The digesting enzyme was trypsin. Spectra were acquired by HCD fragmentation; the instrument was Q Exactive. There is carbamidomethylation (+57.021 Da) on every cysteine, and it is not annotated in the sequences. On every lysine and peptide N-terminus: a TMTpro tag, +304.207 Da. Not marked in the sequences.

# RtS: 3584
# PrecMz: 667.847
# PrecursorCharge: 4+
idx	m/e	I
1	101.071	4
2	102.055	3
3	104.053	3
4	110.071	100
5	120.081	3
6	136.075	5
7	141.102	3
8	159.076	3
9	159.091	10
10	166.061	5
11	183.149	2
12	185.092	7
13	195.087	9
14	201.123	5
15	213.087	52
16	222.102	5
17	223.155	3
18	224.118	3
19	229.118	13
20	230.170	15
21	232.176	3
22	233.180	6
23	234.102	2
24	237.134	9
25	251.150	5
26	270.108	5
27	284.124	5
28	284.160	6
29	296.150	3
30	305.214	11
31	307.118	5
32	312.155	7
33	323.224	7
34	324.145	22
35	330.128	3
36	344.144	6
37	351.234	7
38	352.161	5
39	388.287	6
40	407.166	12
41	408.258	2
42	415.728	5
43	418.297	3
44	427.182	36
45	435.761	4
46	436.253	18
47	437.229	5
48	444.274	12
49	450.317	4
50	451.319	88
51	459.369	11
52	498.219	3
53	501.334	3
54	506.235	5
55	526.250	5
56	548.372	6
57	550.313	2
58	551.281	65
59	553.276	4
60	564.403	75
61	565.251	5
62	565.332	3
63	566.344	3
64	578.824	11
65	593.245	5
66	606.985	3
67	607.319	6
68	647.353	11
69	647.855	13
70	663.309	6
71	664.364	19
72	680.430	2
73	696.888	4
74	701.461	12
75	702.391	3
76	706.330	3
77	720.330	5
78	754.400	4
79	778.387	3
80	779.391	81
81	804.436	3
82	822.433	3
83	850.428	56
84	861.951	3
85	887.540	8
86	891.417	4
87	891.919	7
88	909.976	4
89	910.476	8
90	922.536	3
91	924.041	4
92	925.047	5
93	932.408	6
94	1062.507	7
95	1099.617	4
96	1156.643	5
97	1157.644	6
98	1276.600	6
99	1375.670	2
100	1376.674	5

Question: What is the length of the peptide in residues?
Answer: Peptide length = 18 residues.

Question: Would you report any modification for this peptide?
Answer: The answer is no.

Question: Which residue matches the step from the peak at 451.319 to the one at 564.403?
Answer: For a gap of 113.084, the match is leucine or isoleucine (L/I), with residue mass 113.084.

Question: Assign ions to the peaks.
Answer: 104.053 (Imm-M) | 110.071 (Imm-H) | 159.091 (Imm-W) | 185.092 (PD-28 internal) | 195.087 (HG internal) | 201.123 (DI-28 internal) | 213.087 (PD internal) | 223.155 (HL-28 internal) | 229.118 (DI internal) | 237.134 (VH internal) | 251.150 (HL internal) | 270.108 (GPD internal) | 284.124 (DAP internal) | 296.150 (WH-28 internal) | 305.214 (whole tag) | 312.155 (PDV internal) | 324.145 (WH internal) | 330.128 (DVD internal) | 344.144 (DID internal) | 351.234 (y3^2) | 352.161 (DVH internal) | 407.166 (HGPD internal) | 408.258 (a1) | 427.182 (PDVD internal) | 435.761 (y4-17^2) | 436.253 (b1) | 437.229 (WHL internal) | 444.274 (y4^2) | 451.319 (y1) | 526.250 (PDVDV internal) | 550.313 (y6^2) | 551.281 (b2) | 564.403 (y2) | 578.824 (y7^2) | 606.985 (y13^3) | 607.319 (y13^3 iso1) | 647.353 (y8^2) | 647.855 (y8^2 iso1) | 663.309 (PDVDVH internal) | 664.364 (b3) | 696.888 (y9^2) | 701.461 (y3) | 754.400 (y10^2) | 779.391 (b4) | 822.433 (a5) | 850.428 (b5) | 887.540 (y4) | 891.417 (b14^2) | 891.919 (b14^2 iso1) | 909.976 (y13^2) | 1062.507 (b7) | 1099.617 (y6) | 1156.643 (y7) | 1157.644 (y7 iso1) | 1276.600 (b9) | 1375.670 (b10)

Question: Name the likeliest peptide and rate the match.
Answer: MDIDAPDVDVHGPDWHLK - 0.99